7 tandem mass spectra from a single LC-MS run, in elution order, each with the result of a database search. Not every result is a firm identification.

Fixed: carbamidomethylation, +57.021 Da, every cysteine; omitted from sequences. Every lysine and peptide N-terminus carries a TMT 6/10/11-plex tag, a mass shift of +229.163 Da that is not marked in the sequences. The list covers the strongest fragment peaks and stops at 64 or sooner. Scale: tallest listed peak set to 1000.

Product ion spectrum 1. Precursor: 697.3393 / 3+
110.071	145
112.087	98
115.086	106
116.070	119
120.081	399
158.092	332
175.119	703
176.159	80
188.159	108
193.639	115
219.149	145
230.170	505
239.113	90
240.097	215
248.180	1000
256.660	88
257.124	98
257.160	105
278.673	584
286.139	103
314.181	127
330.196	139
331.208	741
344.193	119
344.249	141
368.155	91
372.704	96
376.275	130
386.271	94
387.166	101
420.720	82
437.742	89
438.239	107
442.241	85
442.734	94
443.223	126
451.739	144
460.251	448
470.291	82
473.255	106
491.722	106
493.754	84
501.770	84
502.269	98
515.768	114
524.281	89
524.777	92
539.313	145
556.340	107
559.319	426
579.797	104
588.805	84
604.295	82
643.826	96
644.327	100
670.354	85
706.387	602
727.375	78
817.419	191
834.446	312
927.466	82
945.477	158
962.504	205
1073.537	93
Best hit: RTS[Phospho]MGGTQQQFVEGVR (confidence 90%); alternatively RT[Phospho]SMGGTQQQFVEGVR (confidence 5%)
Too few site-determining ions to place the modification firmly.
Cleavages seen: 8 of 15; Residues the ladder does not order: T2-Q8, G14-V15
Peak assignments for the leading candidate:
110.071	145 <none>
112.087	98 <imm. R-NH3>
115.086	106 <none>
116.070	119 <none>
120.081	399 <imm. F>
158.092	332 <y1-NH3>
175.119	703 <y1>
176.159	80 <none>
188.159	108 <none>
193.639	115 <b1²⁺>
219.149	145 <none>
230.170	505 <tag ion>
239.113	90 <none>
240.097	215 <none>
248.180	1000 <none>
256.660	88 <none>
257.124	98 <internal QQ>
257.160	105 <y2-NH3>
278.673	584 <b3-H3PO4²⁺>
286.139	103 <internal VEG>
314.181	127 <y3-NH3>
330.196	139 <none>
331.208	741 <y3>
344.193	119 <b4-H3PO4²⁺>
344.249	141 <none>
368.155	91 <none>
372.704	96 <b5-H3PO4²⁺>
376.275	130 <none>
386.271	94 <b1>
387.166	101 <none>
420.720	82 <none>
437.742	89 <none>
438.239	107 <none>
442.241	85 <y4-H2O>
442.734	94 <none>
443.223	126 <y4-NH3>
451.739	144 <b7-H3PO4²⁺>
460.251	448 <y4>
470.291	82 <b2-NH3>
473.255	106 <none>
491.722	106 <b7-H2O²⁺>
493.754	84 <none>
501.770	84 <none>
502.269	98 <none>
515.768	114 <b8-H3PO4²⁺>
524.281	89 <none>
524.777	92 <none>
539.313	145 <none>
556.340	107 <b3-H3PO4>
559.319	426 <y5>
579.797	104 <b9-H3PO4²⁺>
588.805	84 <none>
604.295	82 <none>
643.826	96 <b10-H3PO4²⁺>
644.327	100 <y12-H2O²⁺>
670.354	85 <none>
706.387	602 <y6>
727.375	78 <none>
817.419	191 <y7-NH3>
834.446	312 <y7>
927.466	82 <none>
945.477	158 <y8-NH3>
962.504	205 <y8>
1073.537	93 <y9-NH3>

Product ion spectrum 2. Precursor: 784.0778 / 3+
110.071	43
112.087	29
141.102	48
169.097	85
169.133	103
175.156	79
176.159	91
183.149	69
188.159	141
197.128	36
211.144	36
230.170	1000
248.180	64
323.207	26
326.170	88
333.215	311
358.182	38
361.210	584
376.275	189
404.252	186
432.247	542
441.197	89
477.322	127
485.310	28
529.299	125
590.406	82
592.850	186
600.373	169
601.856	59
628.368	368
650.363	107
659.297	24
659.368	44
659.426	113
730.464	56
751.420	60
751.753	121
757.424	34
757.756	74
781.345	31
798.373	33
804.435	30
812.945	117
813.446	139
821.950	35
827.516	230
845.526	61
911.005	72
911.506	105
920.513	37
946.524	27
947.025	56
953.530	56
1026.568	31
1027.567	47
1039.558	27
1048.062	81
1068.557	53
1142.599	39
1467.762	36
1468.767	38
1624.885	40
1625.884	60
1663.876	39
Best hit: MAPVPLDDSNRPAS[Phospho]LTK (confidence 80%); alternatively MAPVPLDDS[Phospho]NRPASLTK (confidence 15%)
Too few site-determining ions to place the modification firmly.
Peak assignments for the leading candidate:
110.071	43 <none>
112.087	29 <imm. R-NH3>
141.102	48 <internal AP-CO>
169.097	85 <internal AP>
169.133	103 <internal PV-CO>
175.156	79 <none>
176.159	91 <none>
183.149	69 <internal PL-CO>
188.159	141 <none>
197.128	36 <internal PV>
211.144	36 <internal PL>
230.170	1000 <tag ion>
248.180	64 <none>
323.207	26 <none>
326.170	88 <internal PLD>
333.215	311 <a1>
358.182	38 <internal SNR>
361.210	584 <b1>
376.275	189 <y1>
404.252	186 <a2>
432.247	542 <b2>
441.197	89 <internal PLDD>
477.322	127 <y2>
485.310	28 <none>
529.299	125 <b3>
590.406	82 <y3>
592.850	186 <y9-H3PO4²⁺>
600.373	169 <a4>
601.856	59 <none>
628.368	368 <b4>
650.363	107 <y10-H3PO4²⁺>
659.297	24 <none>
659.368	44 <none>
659.426	113 <y4-H3PO4>
730.464	56 <y5-H3PO4>
751.420	60 <p-H3PO4³⁺>
751.753	121 <p-H3PO4³⁺ iso1>
757.424	34 <none>
757.756	74 <none>
781.345	31 <none>
798.373	33 <none>
804.435	30 <none>
812.945	117 <y13-H3PO4²⁺>
813.446	139 <y13-H3PO4²⁺ iso1>
821.950	35 <none>
827.516	230 <y6-H3PO4>
845.526	61 <none>
911.005	72 <y15-H3PO4²⁺>
911.506	105 <y15-H3PO4²⁺ iso1>
920.513	37 <none>
946.524	27 <y16-H3PO4²⁺>
947.025	56 <y16-H3PO4²⁺ iso1>
953.530	56 <b7>
1026.568	31 <none>
1027.567	47 <none>
1039.558	27 <none>
1048.062	81 <none>
1068.557	53 <b8>
1142.599	39 <none>
1467.762	36 <none>
1468.767	38 <none>
1624.885	40 <y13-H3PO4>
1625.884	60 <y13-H3PO4 iso1>
1663.876	39 <none>

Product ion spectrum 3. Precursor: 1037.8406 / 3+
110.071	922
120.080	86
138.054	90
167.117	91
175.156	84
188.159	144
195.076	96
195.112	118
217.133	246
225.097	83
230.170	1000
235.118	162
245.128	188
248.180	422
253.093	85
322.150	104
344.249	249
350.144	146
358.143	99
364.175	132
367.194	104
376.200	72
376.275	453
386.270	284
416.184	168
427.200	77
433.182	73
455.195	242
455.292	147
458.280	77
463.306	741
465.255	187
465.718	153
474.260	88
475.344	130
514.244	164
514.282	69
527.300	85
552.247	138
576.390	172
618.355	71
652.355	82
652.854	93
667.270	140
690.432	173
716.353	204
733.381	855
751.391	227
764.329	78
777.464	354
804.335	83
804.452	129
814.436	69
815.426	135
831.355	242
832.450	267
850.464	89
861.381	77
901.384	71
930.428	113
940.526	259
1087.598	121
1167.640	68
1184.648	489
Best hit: RS[Phospho]YDVPPPPMEPDHPFYSNISK (confidence 99%)
Cleavages seen: 12 of 21; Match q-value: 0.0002; Residues the ladder does not order: S2-D4, P7-H14
Peak assignments:
110.071	922 <imm. H>
120.080	86 <imm. F>
138.054	90 <none>
167.117	91 <internal PP-CO>
175.156	84 <none>
188.159	144 <none>
195.076	96 <none>
195.112	118 <internal PP>
217.133	246 <internal PF-CO>
225.097	83 <internal DH-CO>
230.170	1000 <tag ion>
235.118	162 <internal HP>
245.128	188 <internal PF>
248.180	422 <none>
253.093	85 <internal DH>
322.150	104 <none>
344.249	249 <none>
350.144	146 <internal PDH>
358.143	99 <internal PME>
364.175	132 <none>
367.194	104 <b4-H3PO4²⁺>
376.200	72 <none>
376.275	453 <y1>
386.270	284 <b1>
416.184	168 <b4²⁺>
427.200	77 <none>
433.182	73 <none>
455.195	242 <internal PPME>
455.292	147 <b2-H3PO4>
458.280	77 <none>
463.306	741 <y2>
465.255	187 <b6-H3PO4²⁺>
465.718	153 <b5²⁺>
474.260	88 <none>
475.344	130 <none>
514.244	164 <b6²⁺>
514.282	69 <none>
527.300	85 <none>
552.247	138 <internal PPPME>
576.390	172 <y3>
618.355	71 <b3-H3PO4>
652.355	82 <y9-H2O²⁺>
652.854	93 <y9-H2O²⁺ iso1>
667.270	140 <internal PPMEPD>
690.432	173 <y4>
716.353	204 <none>
733.381	855 <b4-H3PO4>
751.391	227 <none>
764.329	78 <none>
777.464	354 <y5>
804.335	83 <none>
804.452	129 <none>
814.436	69 <none>
815.426	135 <none>
831.355	242 <b4>
832.450	267 <b5-H3PO4>
850.464	89 <none>
861.381	77 <none>
901.384	71 <none>
930.428	113 <b5>
940.526	259 <y6>
1087.598	121 <y7>
1167.640	68 <none>
1184.648	489 <y8>

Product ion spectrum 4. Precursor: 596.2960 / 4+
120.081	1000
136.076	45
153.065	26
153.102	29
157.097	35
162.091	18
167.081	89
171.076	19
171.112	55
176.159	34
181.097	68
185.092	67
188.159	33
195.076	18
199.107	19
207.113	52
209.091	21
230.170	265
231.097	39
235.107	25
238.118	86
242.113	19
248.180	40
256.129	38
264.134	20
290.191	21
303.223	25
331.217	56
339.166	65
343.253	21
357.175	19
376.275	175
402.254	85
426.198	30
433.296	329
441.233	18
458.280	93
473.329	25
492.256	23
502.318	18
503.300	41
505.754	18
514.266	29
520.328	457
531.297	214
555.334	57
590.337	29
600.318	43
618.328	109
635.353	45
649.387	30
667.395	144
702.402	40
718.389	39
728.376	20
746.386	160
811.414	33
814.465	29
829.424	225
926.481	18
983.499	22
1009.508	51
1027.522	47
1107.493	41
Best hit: TAESQT[Phospho]PTPSATSFFSGK (confidence 60%); alternatively TAESQTPT[Phospho]PSATSFFSGK (confidence 35%)
Too few site-determining ions to place the modification firmly.
Peak assignments for the leading candidate:
120.081	1000 <imm. F>
136.076	45 <none>
153.065	26 <none>
153.102	29 <none>
157.097	35 <internal PS-CO>
162.091	18 <none>
167.081	89 <internal PS-H2O>
171.076	19 <none>
171.112	55 <internal PT-CO>
176.159	34 <none>
181.097	68 <internal PT-H2O>
185.092	67 <internal PS>
188.159	33 <none>
195.076	18 <none>
199.107	19 <internal PT>
207.113	52 <internal SF-CO>
209.091	21 <none>
230.170	265 <tag ion>
231.097	39 <none>
235.107	25 <internal SF>
238.118	86 <internal PSA-H2O>
242.113	19 <none>
248.180	40 <none>
256.129	38 <internal PSA>
264.134	20 <none>
290.191	21 <none>
303.223	25 <a1>
331.217	56 <b1>
339.166	65 <none>
343.253	21 <none>
357.175	19 <internal TPSA>
376.275	175 <y1>
402.254	85 <b2>
426.198	30 <none>
433.296	329 <y2>
441.233	18 <none>
458.280	93 <none>
473.329	25 <none>
492.256	23 <none>
502.318	18 <y3-H2O>
503.300	41 <a3>
505.754	18 <none>
514.266	29 <none>
520.328	457 <y3>
531.297	214 <b3>
555.334	57 <none>
590.337	29 <a4>
600.318	43 <b4-H2O>
618.328	109 <b4>
635.353	45 <none>
649.387	30 <y4-H2O>
667.395	144 <y4>
702.402	40 <none>
718.389	39 <a5>
728.376	20 <none>
746.386	160 <b5>
811.414	33 <none>
814.465	29 <y5>
829.424	225 <b6-H3PO4>
926.481	18 <b7-H3PO4>
983.499	22 <none>
1009.508	51 <none>
1027.522	47 <b8-H3PO4>
1107.493	41 <b8-H2O>

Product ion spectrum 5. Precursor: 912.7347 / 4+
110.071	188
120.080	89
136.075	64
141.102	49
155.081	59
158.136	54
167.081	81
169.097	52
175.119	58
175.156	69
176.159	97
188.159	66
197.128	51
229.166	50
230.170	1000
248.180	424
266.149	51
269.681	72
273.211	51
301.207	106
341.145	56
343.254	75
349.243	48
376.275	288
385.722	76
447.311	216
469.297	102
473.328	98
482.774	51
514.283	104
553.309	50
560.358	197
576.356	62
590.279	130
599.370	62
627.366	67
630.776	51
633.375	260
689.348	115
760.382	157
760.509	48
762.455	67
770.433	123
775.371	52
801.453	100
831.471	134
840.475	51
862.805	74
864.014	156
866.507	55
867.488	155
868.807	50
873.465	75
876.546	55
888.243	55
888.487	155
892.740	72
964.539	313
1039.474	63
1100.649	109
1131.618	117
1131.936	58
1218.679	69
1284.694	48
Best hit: ACEVALEEIKAETEKQS[Phospho]PPHGEAK (confidence 90%); alternatively ACEVALEEIKAET[Phospho]EKQSPPHGEAK (confidence 10%)
Too few site-determining ions to place the modification firmly.
Cleavages seen: 13 of 23; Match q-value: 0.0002; Residues the ladder does not order: C2-E3, E7-K10, A11-S17
Peak assignments for the leading candidate:
110.071	188 <imm. H>
120.080	89 <none>
136.075	64 <none>
141.102	49 <none>
155.081	59 <none>
158.136	54 <none>
167.081	81 <none>
169.097	52 <none>
175.119	58 <none>
175.156	69 <none>
176.159	97 <none>
188.159	66 <none>
197.128	51 <none>
229.166	50 <none>
230.170	1000 <tag ion>
248.180	424 <none>
266.149	51 <none>
269.681	72 <none>
273.211	51 <a1>
301.207	106 <b1>
341.145	56 <none>
343.254	75 <none>
349.243	48 <none>
376.275	288 <y1>
385.722	76 <y5²⁺>
447.311	216 <y2>
469.297	102 <none>
473.328	98 <none>
482.774	51 <y7²⁺>
514.283	104 <none>
553.309	50 <none>
560.358	197 <none>
576.356	62 <y3>
590.279	130 <b3>
599.370	62 <none>
627.366	67 <none>
630.776	51 <none>
633.375	260 <y4>
689.348	115 <b4>
760.382	157 <b5>
760.509	48 <none>
762.455	67 <none>
770.433	123 <y5>
775.371	52 <none>
801.453	100 <b10²⁺>
831.471	134 <none>
840.475	51 <none>
862.805	74 <none>
864.014	156 <none>
866.507	55 <none>
867.488	155 <y6>
868.807	50 <none>
873.465	75 <b6>
876.546	55 <none>
888.243	55 <p-H3PO4⁴⁺>
888.487	155 <p-H3PO4⁴⁺ iso1>
892.740	72 <none>
964.539	313 <y7>
1039.474	63 <none>
1100.649	109 <none>
1131.618	117 <none>
1131.936	58 <none>
1218.679	69 <none>
1284.694	48 <none>

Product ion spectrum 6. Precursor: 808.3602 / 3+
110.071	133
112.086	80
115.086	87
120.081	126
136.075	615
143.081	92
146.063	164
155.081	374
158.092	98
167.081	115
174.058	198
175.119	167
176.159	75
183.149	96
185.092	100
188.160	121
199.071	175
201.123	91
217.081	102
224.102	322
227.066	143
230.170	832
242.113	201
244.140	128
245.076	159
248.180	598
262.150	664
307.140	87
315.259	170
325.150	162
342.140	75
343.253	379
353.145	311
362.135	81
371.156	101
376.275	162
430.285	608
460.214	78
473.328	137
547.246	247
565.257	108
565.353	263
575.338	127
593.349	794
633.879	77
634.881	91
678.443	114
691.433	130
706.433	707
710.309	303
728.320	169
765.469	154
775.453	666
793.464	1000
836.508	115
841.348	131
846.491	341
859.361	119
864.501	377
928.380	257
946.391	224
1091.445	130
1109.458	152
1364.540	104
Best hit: LSYLSAPGS[Phospho]EYSMYSTDSR (confidence 75%); alternatively LSYLSAPGSEYS[Phospho]MYSTDSR (confidence 10%); alternatively LSYLSAPGSEYSMYST[Phospho]DSR (confidence 5%)
Too few site-determining ions to place the modification firmly.
Peak assignments for the leading candidate:
110.071	133 <none>
112.086	80 <imm. R-NH3>
115.086	87 <none>
120.081	126 <none>
136.075	615 <imm. Y>
143.081	92 <none>
146.063	164 <none>
155.081	374 <internal PG>
158.092	98 <y1-NH3>
167.081	115 <none>
174.058	198 <none>
175.119	167 <y1>
176.159	75 <none>
183.149	96 <none>
185.092	100 <none>
188.160	121 <none>
199.071	175 <internal TD-H2O>
201.123	91 <internal LS>
217.081	102 <internal TD>
224.102	322 <none>
227.066	143 <none>
230.170	832 <tag ion>
242.113	201 <none>
244.140	128 <y2-H2O>
245.076	159 <none>
248.180	598 <none>
262.150	664 <y2>
307.140	87 <none>
315.259	170 <a1>
325.150	162 <none>
342.140	75 <none>
343.253	379 <b1>
353.145	311 <none>
362.135	81 <none>
371.156	101 <none>
376.275	162 <none>
430.285	608 <b2>
460.214	78 <y4-H2O>
473.328	137 <none>
547.246	247 <y5-H2O>
565.257	108 <y5>
565.353	263 <a3>
575.338	127 <b3-H2O>
593.349	794 <b3>
633.879	77 <none>
634.881	91 <none>
678.443	114 <none>
691.433	130 <none>
706.433	707 <b4>
710.309	303 <y6-H2O>
728.320	169 <y6>
765.469	154 <a5>
775.453	666 <b5-H2O>
793.464	1000 <b5>
836.508	115 <a6>
841.348	131 <y7-H2O>
846.491	341 <b6-H2O>
859.361	119 <y7>
864.501	377 <b6>
928.380	257 <y8-H2O>
946.391	224 <y8>
1091.445	130 <y9-H2O>
1109.458	152 <y9>
1364.540	104 <y12-H3PO4>

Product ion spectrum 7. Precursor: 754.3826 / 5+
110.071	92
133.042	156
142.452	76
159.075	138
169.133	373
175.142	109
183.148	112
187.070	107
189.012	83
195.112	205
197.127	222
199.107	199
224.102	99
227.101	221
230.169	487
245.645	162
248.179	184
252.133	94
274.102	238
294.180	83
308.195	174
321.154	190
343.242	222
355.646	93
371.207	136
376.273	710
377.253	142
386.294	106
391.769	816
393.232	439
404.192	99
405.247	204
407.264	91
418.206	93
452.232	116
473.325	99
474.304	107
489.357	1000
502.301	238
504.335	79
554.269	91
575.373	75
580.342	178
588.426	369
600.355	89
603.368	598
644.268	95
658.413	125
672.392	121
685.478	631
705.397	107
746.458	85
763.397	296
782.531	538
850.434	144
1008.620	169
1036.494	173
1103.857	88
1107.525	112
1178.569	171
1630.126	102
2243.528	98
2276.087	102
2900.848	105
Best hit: YPLCSADAAVSTT[Phospho]PPGS[Phospho]PPPPPPLPEPPVLK (confidence 40%); alternatively YPLCSADAAVS[Phospho]TTPPGS[Phospho]PPPPPPLPEPPVLK (confidence 15%); alternatively YPLCSADAAVS[Phospho]TT[Phospho]PPGSPPPPPPLPEPPVLK (confidence 15%); alternatively YPLCSADAAVST[Phospho]TPPGS[Phospho]PPPPPPLPEPPVLK (confidence 10%); alternatively something unlisted (confidence 20%)
Too few site-determining ions to place the modification firmly.
Peak assignments for the leading candidate:
110.071	92 <none>
133.042	156 <imm. C(cam)>
142.452	76 <none>
159.075	138 <internal SA>
169.133	373 <internal PV-CO>
175.142	109 <none>
183.148	112 <none>
187.070	107 <internal AD>
189.012	83 <none>
195.112	205 <internal PP>
197.127	222 <internal PV>
199.107	199 <internal PE-CO>
224.102	99 <none>
227.101	221 <internal PE>
230.169	487 <tag ion>
245.645	162 <none>
248.179	184 <none>
252.133	94 <internal PPG>
274.102	238 <internal SAD>
294.180	83 <internal PPV>
308.195	174 <internal PPL>
321.154	190 <none>
343.242	222 <y4²⁺>
355.646	93 <none>
371.207	136 <none>
376.273	710 <y1>
377.253	142 <none>
386.294	106 <none>
391.769	816 <y5²⁺>
393.232	439 <b1>
404.192	99 <none>
405.247	204 <internal PPPL>
407.264	91 <internal PPVL>
418.206	93 <none>
452.232	116 <none>
473.325	99 <none>
474.304	107 <none>
489.357	1000 <y2>
502.301	238 <internal PPPPL>
504.335	79 <none>
554.269	91 <none>
575.373	75 <a3>
580.342	178 <none>
588.426	369 <y3>
600.355	89 <none>
603.368	598 <b3>
644.268	95 <internal PLCSAD>
658.413	125 <y10²⁺>
672.392	121 <none>
685.478	631 <y4>
705.397	107 <none>
746.458	85 <y12-H2O²⁺>
763.397	296 <b4>
782.531	538 <y5>
850.434	144 <b5>
1008.620	169 <y7>
1036.494	173 <b7>
1103.857	88 <none>
1107.525	112 <b8>
1178.569	171 <b9>
1630.126	102 <none>
2243.528	98 <none>
2276.087	102 <none>
2900.848	105 <none>

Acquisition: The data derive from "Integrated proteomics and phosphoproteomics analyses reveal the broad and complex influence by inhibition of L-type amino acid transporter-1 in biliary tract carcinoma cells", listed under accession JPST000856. Sample organism: Homo sapiens. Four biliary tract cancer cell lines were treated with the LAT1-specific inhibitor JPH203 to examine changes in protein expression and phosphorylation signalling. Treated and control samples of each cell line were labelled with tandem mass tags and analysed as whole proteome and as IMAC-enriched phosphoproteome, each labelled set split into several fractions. Sample details: strain: KKU-213; material: biliary tract cancer cells; extract: IMAC phosphopeptide enrichment. Peptides were generated by digestion with trypsin. Instrument: Q Exactive.